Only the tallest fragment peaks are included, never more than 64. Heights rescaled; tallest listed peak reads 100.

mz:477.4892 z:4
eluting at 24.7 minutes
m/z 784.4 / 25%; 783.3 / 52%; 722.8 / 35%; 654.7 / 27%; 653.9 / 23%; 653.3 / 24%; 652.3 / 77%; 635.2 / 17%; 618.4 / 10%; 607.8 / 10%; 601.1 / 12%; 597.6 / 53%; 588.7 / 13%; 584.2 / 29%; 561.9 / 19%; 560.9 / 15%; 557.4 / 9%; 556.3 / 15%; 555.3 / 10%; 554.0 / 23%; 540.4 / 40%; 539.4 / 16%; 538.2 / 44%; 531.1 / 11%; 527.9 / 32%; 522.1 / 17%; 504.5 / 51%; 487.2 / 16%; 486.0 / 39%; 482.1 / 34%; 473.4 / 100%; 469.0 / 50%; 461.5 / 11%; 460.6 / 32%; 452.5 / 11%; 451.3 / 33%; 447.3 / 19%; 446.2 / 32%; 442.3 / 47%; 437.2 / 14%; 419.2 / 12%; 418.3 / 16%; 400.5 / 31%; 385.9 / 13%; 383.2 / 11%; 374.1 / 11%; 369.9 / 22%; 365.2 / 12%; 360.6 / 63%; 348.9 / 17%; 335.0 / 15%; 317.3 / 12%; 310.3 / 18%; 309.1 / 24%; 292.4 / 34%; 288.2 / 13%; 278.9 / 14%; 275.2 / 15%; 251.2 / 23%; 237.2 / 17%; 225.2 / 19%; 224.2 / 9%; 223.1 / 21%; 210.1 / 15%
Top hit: QVVHHLADSHMNSYIR
Chance of being right: 99%
Formula: C82H127N27O24S | Matched intensity: 39% | Backbone bonds with an ion: 11 of 15 | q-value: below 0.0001 | Taxon: Bacillus subtilis | Observed mass: 1905.928 Da
Marked peaks:
ion	m/z
y5	652.3
y10(2+)	597.6
y6	783.3
y8(2+)	504.5
y4	538.2
y12(2+)	722.8
y12(3+)	482.1
y3	451.3
y13(3+)	527.9
b5-NH3	584.2
y6 M+1	784.4
y5 M+1	653.3
b3-H2O	309.1
y11(2+)	653.9
y9(2+)	561.9
y4 M+1	539.4
b2-H2O	210.1
y2	288.2
b5	601.1
y3 M+1	452.5

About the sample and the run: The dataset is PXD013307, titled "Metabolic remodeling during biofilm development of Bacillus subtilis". The sample under study is from Bacillus subtilis subsp. subtilis NCIB 3610 = ATCC 6051 = DSM 10. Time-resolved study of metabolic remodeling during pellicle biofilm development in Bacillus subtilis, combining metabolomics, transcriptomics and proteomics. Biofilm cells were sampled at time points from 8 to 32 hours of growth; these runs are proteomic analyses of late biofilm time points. Digestion protease: trypsin. Fragmentation was done with HCD. Fragment m/z values are accurate only to about 0.5.